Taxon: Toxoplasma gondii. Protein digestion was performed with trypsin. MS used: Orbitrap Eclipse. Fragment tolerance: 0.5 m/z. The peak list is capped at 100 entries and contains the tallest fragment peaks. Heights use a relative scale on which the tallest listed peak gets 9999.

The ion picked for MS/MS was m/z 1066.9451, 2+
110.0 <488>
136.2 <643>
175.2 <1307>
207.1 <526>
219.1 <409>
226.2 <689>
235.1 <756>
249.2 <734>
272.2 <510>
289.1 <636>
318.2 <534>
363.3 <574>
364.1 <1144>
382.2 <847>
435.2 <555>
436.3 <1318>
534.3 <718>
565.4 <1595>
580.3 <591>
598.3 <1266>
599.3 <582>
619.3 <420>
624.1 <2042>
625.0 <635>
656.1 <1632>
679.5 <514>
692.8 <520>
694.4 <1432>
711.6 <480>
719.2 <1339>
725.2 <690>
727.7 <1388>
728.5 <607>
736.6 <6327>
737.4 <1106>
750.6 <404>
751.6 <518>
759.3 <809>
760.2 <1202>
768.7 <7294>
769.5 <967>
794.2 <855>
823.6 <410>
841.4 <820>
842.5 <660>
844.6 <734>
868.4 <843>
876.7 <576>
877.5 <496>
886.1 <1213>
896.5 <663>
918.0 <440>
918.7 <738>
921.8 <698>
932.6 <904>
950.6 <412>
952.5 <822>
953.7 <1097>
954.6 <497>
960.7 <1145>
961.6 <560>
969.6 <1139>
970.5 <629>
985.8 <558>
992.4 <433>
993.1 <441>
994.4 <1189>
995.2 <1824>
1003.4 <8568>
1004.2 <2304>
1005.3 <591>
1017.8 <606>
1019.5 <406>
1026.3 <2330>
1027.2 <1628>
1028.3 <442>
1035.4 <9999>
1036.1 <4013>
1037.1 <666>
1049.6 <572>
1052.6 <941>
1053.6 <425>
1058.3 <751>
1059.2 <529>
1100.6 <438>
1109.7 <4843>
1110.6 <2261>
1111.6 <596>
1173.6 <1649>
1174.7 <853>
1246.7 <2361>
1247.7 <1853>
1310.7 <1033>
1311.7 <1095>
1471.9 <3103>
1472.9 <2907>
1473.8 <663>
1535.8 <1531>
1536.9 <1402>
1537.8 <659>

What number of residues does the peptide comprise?
17 residues long.

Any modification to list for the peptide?
Yes, list oxidation on M3 and oxidation on M10.

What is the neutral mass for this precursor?
2131.876 Da, from (m/z − 1.00728) × 2.

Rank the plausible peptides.
- YAM(+15.99)TDPQHGM(+15.99)QFEEFNR, 99%

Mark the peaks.
110.0 is imm. H; 175.2 is y1; 207.1 is a2; 235.1 is b2; 272.2 is y2-NH3; 289.1 is y2; 364.1 is b3-H2O; 382.2 is b3; 436.3 is y3; 565.4 is y4; 580.3 is b5-H2O; 598.3 is b5; 599.3 is b5 isotope; 656.1 is y10²⁺; 694.4 is y5; 768.7 is y12²⁺; 841.4 is y6; 952.5 is y7-NH3; 969.6 is y7; 970.5 is y7 isotope; 1173.6 is y9; 1174.7 is y9 isotope; 1310.7 is y10; 1535.8 is y12; 1536.9 is y12 isotope

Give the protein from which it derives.
COPI associated protein, putative (TGME49_260500, A0A125YRL0), residues 206 to 222.

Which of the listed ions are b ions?
b2, b3 and b5.